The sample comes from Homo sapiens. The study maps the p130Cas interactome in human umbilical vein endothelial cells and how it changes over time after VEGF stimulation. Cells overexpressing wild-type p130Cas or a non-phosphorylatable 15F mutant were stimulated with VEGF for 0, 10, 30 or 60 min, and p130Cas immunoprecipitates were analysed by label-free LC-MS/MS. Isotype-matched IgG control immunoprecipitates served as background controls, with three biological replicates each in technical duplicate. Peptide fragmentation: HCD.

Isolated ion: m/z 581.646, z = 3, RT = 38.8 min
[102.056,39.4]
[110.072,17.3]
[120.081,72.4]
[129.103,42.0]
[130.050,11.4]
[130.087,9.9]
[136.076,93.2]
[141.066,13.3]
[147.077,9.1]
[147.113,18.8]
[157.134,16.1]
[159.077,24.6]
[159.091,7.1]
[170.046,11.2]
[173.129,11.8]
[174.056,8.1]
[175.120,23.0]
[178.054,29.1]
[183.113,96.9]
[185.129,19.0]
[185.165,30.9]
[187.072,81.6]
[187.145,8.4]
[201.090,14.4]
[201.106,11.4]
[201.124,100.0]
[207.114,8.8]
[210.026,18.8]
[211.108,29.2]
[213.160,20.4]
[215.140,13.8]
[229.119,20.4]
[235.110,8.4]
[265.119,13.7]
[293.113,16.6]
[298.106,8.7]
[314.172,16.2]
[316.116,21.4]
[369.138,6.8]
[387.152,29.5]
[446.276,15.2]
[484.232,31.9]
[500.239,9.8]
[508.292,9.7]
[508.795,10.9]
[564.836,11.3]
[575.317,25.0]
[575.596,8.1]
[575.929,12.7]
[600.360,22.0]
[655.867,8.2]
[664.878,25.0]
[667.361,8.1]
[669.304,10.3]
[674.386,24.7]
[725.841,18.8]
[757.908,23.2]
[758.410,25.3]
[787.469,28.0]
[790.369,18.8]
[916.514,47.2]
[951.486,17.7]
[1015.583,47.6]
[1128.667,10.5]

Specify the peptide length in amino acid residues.
Number of residues: 16.

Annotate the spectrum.
147.113 = y1 +K | 446.276 = y4 +NGK | 575.317 = y5 +E | 674.386 = y6 +V | 787.469 = y7 +L | 916.514 = y8 +E | 1015.583 = y9 +V | 508.292 = y9²⁺ | 1128.667 = y10 +I | 564.836 = y10²⁺ | 600.360 = y11²⁺ +A | 664.878 = y12²⁺ +E | 757.908 = y14²⁺ +GE | 229.119 = b2 +EV | 129.103 = y1-H2O | 130.087 = y1-NH3 | 655.867 = y12-H2O²⁺ | 211.108 = b2-H2O | 102.056 = a1 | 201.124 = a2 | 298.106 = internal GEE-H2O | 314.172 = internal EAI | 316.116 = internal GEE | 387.152 = internal GEEA | 508.795 = y9²⁺+i | 758.410 = y14²⁺+i

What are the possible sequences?
  EVGEEAIVELVENGKK	high, 99%